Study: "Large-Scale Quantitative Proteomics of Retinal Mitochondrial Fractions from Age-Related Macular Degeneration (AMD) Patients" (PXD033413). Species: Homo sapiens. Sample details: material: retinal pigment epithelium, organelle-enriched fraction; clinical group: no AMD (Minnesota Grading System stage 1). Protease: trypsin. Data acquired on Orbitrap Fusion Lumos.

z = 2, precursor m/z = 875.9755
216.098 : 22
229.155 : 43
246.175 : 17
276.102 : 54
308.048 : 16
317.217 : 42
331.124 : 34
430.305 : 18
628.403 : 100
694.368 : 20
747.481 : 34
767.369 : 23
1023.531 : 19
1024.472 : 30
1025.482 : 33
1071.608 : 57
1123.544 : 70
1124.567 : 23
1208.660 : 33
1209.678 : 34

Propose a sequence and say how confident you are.
SQDVLHSWAVPTLGLK, probability 99%

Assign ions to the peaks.
- y3, 317.217
- y4, 430.305
- y6, 628.403
- y10, 1071.608
- y11, 1208.660
- b2, 216.098
- b3, 331.124
- b7, 767.369
- b9, 1024.472
- b10, 1123.544
- b9 13C, 1025.482